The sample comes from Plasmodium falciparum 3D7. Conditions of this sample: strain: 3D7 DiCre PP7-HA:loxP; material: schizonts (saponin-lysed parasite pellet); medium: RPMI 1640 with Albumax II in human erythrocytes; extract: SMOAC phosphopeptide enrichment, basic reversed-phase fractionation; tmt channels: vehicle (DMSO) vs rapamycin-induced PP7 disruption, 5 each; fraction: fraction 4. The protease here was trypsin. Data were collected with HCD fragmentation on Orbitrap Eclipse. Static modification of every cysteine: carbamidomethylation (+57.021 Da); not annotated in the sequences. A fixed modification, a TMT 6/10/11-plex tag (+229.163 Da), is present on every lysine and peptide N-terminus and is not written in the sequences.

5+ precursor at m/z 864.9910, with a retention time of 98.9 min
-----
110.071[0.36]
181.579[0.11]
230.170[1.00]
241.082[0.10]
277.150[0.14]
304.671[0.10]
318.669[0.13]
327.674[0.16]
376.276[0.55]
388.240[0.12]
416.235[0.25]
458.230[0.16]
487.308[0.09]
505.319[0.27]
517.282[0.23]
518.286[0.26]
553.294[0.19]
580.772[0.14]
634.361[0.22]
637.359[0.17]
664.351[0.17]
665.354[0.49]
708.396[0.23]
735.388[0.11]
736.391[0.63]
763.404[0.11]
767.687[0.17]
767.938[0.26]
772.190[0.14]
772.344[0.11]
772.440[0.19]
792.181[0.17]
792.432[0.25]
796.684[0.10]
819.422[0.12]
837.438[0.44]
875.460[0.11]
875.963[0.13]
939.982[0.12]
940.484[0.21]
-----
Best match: GEHTFNMNMHNY(+79.97)NNNSEVELKEEEEEEEK
Probability correct: 60%
Alternatives: GEHTFNMNMHNYNNNS(+79.97)EVELKEEEEEEEK (30%)
Protein: Uncharacterized protein (PF3D7_0703200, Q8IC38)
Location: 206-234
Neutral mass: 4319.919 Da
Peaks accounted for (top candidate): {"230.170": "whole tag", "376.276": "y1", "110.071": "imm H", "505.319": "y2", "416.235": "b2", "634.361": "y3", "940.484": "y11^2+i", "553.294": "b3", "327.674": "b4^2", "458.230": "b6^2", "277.150": "b3^2", "580.772": "b8^2", "318.669": "b4-H2O^2", "875.963": "y10^2+i", "388.240": "a2", "939.982": "y11^2", "763.404": "y4", "875.460": "y10^2", "487.308": "y2-H2O"}